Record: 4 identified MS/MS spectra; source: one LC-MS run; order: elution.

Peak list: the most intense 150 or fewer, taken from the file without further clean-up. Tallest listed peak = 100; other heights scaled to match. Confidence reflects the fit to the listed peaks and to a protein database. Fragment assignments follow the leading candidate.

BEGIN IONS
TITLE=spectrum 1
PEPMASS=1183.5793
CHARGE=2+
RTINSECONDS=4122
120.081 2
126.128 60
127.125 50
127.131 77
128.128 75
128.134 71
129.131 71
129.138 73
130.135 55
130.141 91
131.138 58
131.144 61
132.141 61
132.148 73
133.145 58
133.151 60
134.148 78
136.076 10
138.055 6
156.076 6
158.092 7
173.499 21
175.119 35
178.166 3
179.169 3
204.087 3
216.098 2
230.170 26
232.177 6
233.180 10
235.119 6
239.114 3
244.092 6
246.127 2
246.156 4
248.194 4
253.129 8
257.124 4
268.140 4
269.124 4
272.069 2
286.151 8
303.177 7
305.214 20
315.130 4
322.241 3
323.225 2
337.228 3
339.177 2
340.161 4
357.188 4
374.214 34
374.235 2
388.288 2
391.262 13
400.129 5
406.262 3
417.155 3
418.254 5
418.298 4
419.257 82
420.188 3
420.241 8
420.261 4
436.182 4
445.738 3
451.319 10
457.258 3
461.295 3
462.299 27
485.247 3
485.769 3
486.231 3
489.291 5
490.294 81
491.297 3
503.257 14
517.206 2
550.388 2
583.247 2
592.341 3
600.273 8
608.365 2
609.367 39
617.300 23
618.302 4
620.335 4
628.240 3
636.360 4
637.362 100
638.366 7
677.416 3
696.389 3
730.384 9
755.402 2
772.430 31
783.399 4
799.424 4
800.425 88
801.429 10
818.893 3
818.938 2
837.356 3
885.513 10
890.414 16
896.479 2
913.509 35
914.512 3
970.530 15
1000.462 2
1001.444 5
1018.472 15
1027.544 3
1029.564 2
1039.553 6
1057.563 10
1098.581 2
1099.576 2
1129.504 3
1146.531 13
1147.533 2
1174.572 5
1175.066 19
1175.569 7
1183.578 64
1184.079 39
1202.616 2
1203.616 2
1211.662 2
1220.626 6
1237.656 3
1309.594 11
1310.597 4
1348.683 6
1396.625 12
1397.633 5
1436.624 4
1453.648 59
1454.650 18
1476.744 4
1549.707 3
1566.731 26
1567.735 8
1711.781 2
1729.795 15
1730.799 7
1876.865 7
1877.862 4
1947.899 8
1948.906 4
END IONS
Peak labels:
- y1, 175.119
- y2, 303.177
- y3, 374.214
- y4, 503.257
- y5, 617.300
- y6, 730.384
- y7, 890.414
- y8, 1018.472
- y9, 1146.531
- y10, 1309.594
- y11, 1396.625
- y12, 1453.648
- y13, 1566.731
- y14, 1729.795
- y15, 1876.865
- y16, 1947.899
- b1, 419.257
- b2, 490.294
- b3, 637.362
- b4, 800.425
- b5, 913.509
- b6, 970.530
- b7, 1057.563
- b8, 1220.626
- b9, 1348.683
- b10, 1476.744
- y1-NH3, 158.092
- y2-NH3, 286.151
- y3-NH3, 357.188
- y4-H2O, 485.247
- y4-NH3, 486.231
- y5-NH3, 600.273
- y8-H2O, 1000.462
- y8-NH3, 1001.444
- y9-NH3, 1129.504
- y12-NH3, 1436.624
- y13-NH3, 1549.707
- y14-H2O, 1711.781
- b3-NH3, 620.335
- b4-NH3, 783.399
- b5-NH3, 896.479
- b7-H2O, 1039.553
- b8-H2O, 1202.616
- a1, 391.262
- a2, 462.299
- a3, 609.367
- a4, 772.430
- a5, 885.513
- a7, 1029.564
- parent-H2O++, 1174.572
- parent-NH3++, 1175.066
- parent++, 1183.578
- int NE-CO, 216.098
- int NE, 244.092
- int QQ, 257.124
- int NEA, 315.130
- int QQC[Carbamidomethyl], 417.155
- int YQQ, 420.188
- int GSYQ, 436.182
- int C[Carbamidomethyl]INE, 517.206
- immonium F, 120.081
- immonium Y, 136.076
- tag ion, 305.214
- reporter ion, 126.128
- reporter ion, 127.125
- reporter ion, 127.131
- reporter ion, 128.128
- reporter ion, 128.134
- reporter ion, 129.131
- reporter ion, 129.138
- reporter ion, 130.135
- reporter ion, 130.141
- reporter ion, 131.138
- reporter ion, 131.144
- reporter ion, 132.141
- reporter ion, 132.148
- reporter ion, 133.145
- reporter ion, 133.151
- reporter ion, 134.148
- b1 13C, 420.261
- b2 13C, 491.297
- y5 13C, 618.302
- b3 13C, 638.366
- b4 13C, 801.429
- b5 13C, 914.512
- y9 13C, 1147.533
- parent-NH3++ 13C, 1175.569
- parent++ 13C, 1184.079
- b8-H2O 13C, 1203.616
- y10 13C, 1310.597
- y11 13C, 1397.633
- y12 13C, 1454.650
- y13 13C, 1567.735
- y14 13C, 1730.799
- y15 13C, 1877.862
- y16 13C, 1948.906
Peptide call: [TMTpro]-NAFYIGSYQQC[Carbamidomethyl]INEAQR
Match confidence: very strong, 99%
Lower-ranked matches: none

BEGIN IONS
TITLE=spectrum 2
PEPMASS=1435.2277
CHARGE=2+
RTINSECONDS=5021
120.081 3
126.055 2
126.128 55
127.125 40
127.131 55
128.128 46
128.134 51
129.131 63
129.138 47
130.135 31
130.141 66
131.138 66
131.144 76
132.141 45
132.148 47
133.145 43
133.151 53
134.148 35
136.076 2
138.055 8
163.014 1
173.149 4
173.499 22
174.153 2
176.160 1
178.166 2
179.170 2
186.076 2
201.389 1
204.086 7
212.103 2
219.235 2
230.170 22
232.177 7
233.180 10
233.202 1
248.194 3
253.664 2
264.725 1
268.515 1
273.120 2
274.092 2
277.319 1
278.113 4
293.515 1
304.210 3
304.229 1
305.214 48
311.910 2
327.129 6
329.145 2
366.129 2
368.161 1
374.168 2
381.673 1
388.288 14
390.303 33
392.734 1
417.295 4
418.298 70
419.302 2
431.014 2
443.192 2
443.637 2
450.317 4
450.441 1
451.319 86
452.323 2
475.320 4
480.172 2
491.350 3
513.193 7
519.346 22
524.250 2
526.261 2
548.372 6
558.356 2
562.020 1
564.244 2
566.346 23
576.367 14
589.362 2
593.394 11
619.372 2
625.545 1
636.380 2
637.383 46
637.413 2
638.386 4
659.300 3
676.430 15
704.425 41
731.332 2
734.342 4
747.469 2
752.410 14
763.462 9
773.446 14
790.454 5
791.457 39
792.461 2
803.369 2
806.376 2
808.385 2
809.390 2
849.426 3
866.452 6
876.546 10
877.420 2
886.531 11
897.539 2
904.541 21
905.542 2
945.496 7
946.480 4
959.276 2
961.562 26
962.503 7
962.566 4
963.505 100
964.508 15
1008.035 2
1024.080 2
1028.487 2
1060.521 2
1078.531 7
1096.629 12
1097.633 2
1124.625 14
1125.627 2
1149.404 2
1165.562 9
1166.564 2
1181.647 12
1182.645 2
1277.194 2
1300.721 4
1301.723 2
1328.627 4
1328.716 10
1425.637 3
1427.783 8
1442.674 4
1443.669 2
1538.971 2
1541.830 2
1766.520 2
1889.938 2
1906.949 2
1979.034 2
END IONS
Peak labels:
- y1, 451.319
- y2, 566.346
- y3, 637.383
- y4, 752.410
- y5, 866.452
- y6, 963.505
- y7, 1078.531
- y8, 1165.562
- y9, 1328.627
- y10, 1442.674
- b1, 418.298
- b2, 519.346
- b3, 576.367
- b4, 704.425
- b5, 791.457
- b6, 904.541
- b7, 961.562
- b8, 1124.625
- b9, 1181.647
- b10, 1328.716
- b11, 1427.783
- b12, 1541.830
- b15, 1906.949
- y3-H2O, 619.372
- y5-NH3, 849.426
- y6-H2O, 945.496
- y6-NH3, 946.480
- y7-H2O, 1060.521
- y10-NH3, 1425.637
- b3-H2O, 558.356
- b5-H2O, 773.446
- b6-H2O, 886.531
- a1, 390.303
- a2, 491.350
- a3, 548.372
- a4, 676.430
- a5, 763.462
- a6, 876.546
- a8, 1096.629
- a10, 1300.721
- int PN, 212.103
- int GQS, 273.120
- int NY, 278.113
- int DPN, 327.129
- int YSD, 366.129
- int YGF, 368.161
- int TGQS, 374.168
- int NYSD, 480.172
- int PNDAD, 513.193
- int FVNY, 524.250
- immonium F, 120.081
- immonium Y, 136.076
- tag ion, 305.214
- reporter ion, 126.128
- reporter ion, 127.125
- reporter ion, 127.131
- reporter ion, 128.128
- reporter ion, 128.134
- reporter ion, 129.131
- reporter ion, 129.138
- reporter ion, 130.135
- reporter ion, 130.141
- reporter ion, 131.138
- reporter ion, 131.144
- reporter ion, 132.141
- reporter ion, 132.148
- reporter ion, 133.145
- reporter ion, 133.151
- reporter ion, 134.148
- b1 13C, 419.302
- y1 13C, 452.323
- y3 13C, 638.386
- b5 13C, 792.461
- b6 13C, 905.542
- b7 13C, 962.566
- y6 13C, 964.508
- a8 13C, 1097.633
- b8 13C, 1125.627
- y8 13C, 1166.564
- b9 13C, 1182.645
- a10 13C, 1301.723
- y10 13C, 1443.669
Peptide call: [TMTpro]-ITGQSLGYGFVNYSDPNDADK[TMTpro]
Match confidence: very strong, 99%
Lower-ranked matches: none

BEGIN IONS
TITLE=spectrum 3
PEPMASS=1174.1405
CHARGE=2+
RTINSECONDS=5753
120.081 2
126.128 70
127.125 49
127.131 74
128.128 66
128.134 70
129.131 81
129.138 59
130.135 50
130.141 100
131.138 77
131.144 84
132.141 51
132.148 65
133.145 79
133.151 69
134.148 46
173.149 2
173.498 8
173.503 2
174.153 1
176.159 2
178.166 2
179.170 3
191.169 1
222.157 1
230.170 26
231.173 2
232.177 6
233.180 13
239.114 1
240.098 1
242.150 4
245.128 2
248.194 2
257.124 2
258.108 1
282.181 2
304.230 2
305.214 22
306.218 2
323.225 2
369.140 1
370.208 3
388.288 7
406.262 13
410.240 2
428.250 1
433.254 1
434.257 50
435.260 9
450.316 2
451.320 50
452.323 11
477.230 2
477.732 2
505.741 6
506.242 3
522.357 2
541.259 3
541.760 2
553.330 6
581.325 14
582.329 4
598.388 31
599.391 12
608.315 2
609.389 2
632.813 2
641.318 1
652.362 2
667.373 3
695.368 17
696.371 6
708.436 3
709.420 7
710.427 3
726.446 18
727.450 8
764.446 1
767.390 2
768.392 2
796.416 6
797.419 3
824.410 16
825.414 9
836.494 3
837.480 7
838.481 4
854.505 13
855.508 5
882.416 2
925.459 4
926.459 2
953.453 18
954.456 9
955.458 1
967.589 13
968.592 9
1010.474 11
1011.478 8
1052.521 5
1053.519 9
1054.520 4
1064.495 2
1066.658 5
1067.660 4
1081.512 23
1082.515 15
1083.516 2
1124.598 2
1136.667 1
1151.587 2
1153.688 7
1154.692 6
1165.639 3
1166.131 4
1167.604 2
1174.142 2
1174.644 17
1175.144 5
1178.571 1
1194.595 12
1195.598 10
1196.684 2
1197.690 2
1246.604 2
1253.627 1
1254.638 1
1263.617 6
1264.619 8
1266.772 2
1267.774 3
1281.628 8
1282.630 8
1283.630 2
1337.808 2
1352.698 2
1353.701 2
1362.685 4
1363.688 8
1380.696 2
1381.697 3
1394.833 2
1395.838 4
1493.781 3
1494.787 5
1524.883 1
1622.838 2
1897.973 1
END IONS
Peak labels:
- y1, 451.320
- y2, 598.388
- y3, 726.446
- y4, 854.505
- y5, 967.589
- y6, 1066.658
- y7, 1153.688
- y8, 1266.772
- y9, 1337.808
- y10, 1394.833
- b1, 434.257
- b2, 581.325
- b3, 695.368
- b4, 824.410
- b5, 953.453
- b6, 1010.474
- b7, 1081.512
- b8, 1194.595
- b9, 1281.628
- b10, 1380.696
- b11, 1493.781
- y3-H2O, 708.436
- y3-NH3, 709.420
- y4-H2O, 836.494
- y4-NH3, 837.480
- y7-NH3, 1136.667
- b9-H2O, 1263.617
- b10-H2O, 1362.685
- a1, 406.262
- a2, 553.330
- a3, 667.373
- a4, 796.416
- a5, 925.459
- a7, 1053.519
- a9, 1253.627
- a10, 1352.698
- parent-NH3++, 1165.639
- parent++, 1174.142
- int EGA-H2O, 240.098
- int LQ, 242.150
- int QQ, 257.124
- int EGA, 258.108
- int LQQ, 370.208
- int SVLQ, 428.250
- immonium F, 120.081
- tag ion, 305.214
- reporter ion, 126.128
- reporter ion, 127.125
- reporter ion, 127.131
- reporter ion, 128.128
- reporter ion, 128.134
- reporter ion, 129.131
- reporter ion, 129.138
- reporter ion, 130.135
- reporter ion, 130.141
- reporter ion, 131.138
- reporter ion, 131.144
- reporter ion, 132.141
- reporter ion, 132.148
- reporter ion, 133.145
- reporter ion, 133.151
- reporter ion, 134.148
- tag ion 13C, 306.218
- b1 13C, 435.260
- y1 13C, 452.323
- b2 13C, 582.329
- y2 13C, 599.391
- b3 13C, 696.371
- y3-NH3 13C, 710.427
- y3 13C, 727.450
- a4 13C, 797.419
- b4 13C, 825.414
- y4-NH3 13C, 838.481
- y4 13C, 855.508
- a5 13C, 926.459
- b5 13C, 954.456
- b5 13C2, 955.458
- y5 13C, 968.592
- b6 13C, 1011.478
- a7 13C, 1054.520
- y6 13C, 1067.660
- b7 13C, 1082.515
- b7 13C2, 1083.516
- y7 13C, 1154.692
- parent-NH3++ 13C, 1166.131
- b8 13C, 1195.598
- a9 13C, 1254.638
- b9-H2O 13C, 1264.619
- y8 13C, 1267.774
- b9 13C, 1282.630
- b9 13C2, 1283.630
- a10 13C, 1353.701
- b11 13C, 1494.787
Peptide call: [TMTpro]-EFNEEGALSVLQQFK[TMTpro]
Match confidence: very strong, 99%
Lower-ranked matches: none

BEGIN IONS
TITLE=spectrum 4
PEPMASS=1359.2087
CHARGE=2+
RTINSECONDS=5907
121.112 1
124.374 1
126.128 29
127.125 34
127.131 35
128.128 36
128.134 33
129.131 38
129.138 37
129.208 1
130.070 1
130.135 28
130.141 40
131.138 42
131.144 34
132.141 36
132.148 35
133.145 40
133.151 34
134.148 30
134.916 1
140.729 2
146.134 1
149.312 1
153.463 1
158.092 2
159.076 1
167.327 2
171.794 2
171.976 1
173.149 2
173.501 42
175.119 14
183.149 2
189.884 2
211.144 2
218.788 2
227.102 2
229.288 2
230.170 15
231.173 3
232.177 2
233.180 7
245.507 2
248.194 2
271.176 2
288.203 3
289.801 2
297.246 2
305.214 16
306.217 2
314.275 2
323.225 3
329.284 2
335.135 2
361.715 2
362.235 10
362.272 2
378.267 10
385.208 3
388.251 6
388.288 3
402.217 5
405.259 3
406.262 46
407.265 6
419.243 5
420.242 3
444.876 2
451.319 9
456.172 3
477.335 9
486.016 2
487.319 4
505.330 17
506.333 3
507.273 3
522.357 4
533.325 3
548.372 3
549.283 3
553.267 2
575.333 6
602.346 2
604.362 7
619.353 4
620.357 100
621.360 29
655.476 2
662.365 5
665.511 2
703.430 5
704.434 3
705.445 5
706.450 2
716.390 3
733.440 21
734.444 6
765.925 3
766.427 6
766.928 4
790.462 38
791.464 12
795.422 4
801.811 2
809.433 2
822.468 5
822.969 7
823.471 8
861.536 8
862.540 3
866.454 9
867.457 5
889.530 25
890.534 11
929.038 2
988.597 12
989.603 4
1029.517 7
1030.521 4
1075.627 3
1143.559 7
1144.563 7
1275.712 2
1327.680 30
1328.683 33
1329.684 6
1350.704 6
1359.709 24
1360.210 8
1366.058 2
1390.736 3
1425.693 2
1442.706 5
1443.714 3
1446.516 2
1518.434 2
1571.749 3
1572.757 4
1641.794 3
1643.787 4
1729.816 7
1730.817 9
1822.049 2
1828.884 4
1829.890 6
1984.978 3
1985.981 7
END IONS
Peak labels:
- y1, 175.119
- y2, 288.203
- y3, 419.243
- y5, 575.333
- y6, 662.365
- y7, 809.433
- y8, 866.454
- y9, 1029.517
- y10, 1143.559
- y12, 1327.680
- y13, 1442.706
- y14, 1571.749
- y16, 1729.816
- y17, 1828.884
- y19, 1984.978
- b1, 406.262
- b2, 505.330
- b3, 620.357
- b4, 733.440
- b5, 790.462
- b6, 889.530
- b7, 988.597
- b8, 1075.627
- b10, 1275.712
- b11, 1390.736
- y1-NH3, 158.092
- y2-NH3, 271.176
- y3-NH3, 402.217
- y13-NH3, 1425.693
- b2-H2O, 487.319
- b3-H2O, 602.346
- a1, 378.267
- a2, 477.335
- a4, 705.445
- a6, 861.536
- parent-NH3++, 1350.704
- int SA, 159.076
- int NYG, 335.135
- int VDIG, 385.208
- tag ion, 305.214
- reporter ion, 126.128
- reporter ion, 127.125
- reporter ion, 127.131
- reporter ion, 128.128
- reporter ion, 128.134
- reporter ion, 129.131
- reporter ion, 129.138
- reporter ion, 130.135
- reporter ion, 130.141
- reporter ion, 131.138
- reporter ion, 131.144
- reporter ion, 132.141
- reporter ion, 132.148
- reporter ion, 133.145
- reporter ion, 133.151
- reporter ion, 134.148
- tag ion 13C, 306.217
- b1 13C, 407.265
- b2 13C, 506.333
- b3 13C, 621.360
- a4 13C, 706.450
- b4 13C, 734.444
- b5 13C, 791.464
- a6 13C, 862.540
- y8 13C, 867.457
- b6 13C, 890.534
- b7 13C, 989.603
- y9 13C, 1030.521
- y10 13C, 1144.563
- y12 13C, 1328.683
- y12 13C2, 1329.684
- y13 13C, 1443.714
- y14 13C, 1572.757
- y16 13C, 1730.817
- y17 13C, 1829.890
- y19 13C, 1985.981
Peptide call: [TMTpro]-TVDIGVVSAEDALNYGFSGVMLR
Match confidence: very strong, 99%
Lower-ranked matches: none

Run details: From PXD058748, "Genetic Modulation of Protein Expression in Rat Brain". The sample material stems from Rattus norvegicus. Conditions of this sample: material: whole brain. For digestion, trypsin was used. Precursors were fragmented using HCD; instrument: Orbitrap Fusion.